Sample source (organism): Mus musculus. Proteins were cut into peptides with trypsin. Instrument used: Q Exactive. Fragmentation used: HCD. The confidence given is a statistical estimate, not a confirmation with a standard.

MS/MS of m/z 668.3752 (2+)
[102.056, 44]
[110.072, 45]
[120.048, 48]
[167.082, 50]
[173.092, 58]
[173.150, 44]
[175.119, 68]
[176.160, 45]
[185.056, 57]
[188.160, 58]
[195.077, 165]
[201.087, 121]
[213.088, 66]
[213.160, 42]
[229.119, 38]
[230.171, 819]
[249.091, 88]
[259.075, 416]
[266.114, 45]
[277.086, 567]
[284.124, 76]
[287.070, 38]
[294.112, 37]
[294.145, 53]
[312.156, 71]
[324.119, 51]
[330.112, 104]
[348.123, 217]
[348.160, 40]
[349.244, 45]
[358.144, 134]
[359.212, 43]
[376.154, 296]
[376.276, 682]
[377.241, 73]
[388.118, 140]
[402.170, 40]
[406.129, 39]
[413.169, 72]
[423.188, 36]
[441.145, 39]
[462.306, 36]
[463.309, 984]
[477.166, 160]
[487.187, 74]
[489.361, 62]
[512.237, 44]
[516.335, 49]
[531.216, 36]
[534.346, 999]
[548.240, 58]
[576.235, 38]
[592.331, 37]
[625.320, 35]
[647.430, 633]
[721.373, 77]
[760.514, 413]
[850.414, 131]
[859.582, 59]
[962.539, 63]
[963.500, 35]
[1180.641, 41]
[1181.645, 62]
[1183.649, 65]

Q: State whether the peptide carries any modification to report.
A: Yes, it carries oxidation on M3 and a TMT 6/10/11-plex tag on K10.

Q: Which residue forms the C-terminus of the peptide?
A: Lysine, symbol K.

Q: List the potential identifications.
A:
1. AEM[+15.9949]EVLLASK[+229.1629] - very strong

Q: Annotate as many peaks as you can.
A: 102.056 [imm E], 173.092 [a2], 201.087 [b2], 213.160 [internal VL], 229.119 [internal EV], 230.171 [whole tag], 249.091 [internal EM[+15.9949]-CO], 259.075 [internal EM[+15.9949]-H2O], 277.086 [internal EM[+15.9949]], 284.124 [b3-CH4SO], 330.112 [b3-H2O], 348.123 [b3], 358.144 [internal M[+15.9949]EV-H2O], 376.154 [internal M[+15.9949]EV], 376.276 [y1], 388.118 [internal EM[+15.9949]E-H2O], 406.129 [internal EM[+15.9949]E], 413.169 [b4-CH4SO], 463.309 [y2], 477.166 [b4], 512.237 [b5-CH4SO], 516.335 [y3-H2O], 534.346 [y3], 548.240 [a5], 576.235 [b5], 625.320 [b6-CH4SO], 647.430 [y4], 760.514 [y5], 859.582 [y6]

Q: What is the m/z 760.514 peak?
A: m/z 760.514, ion y5, the last 5 residues (LLASK), charge 1+.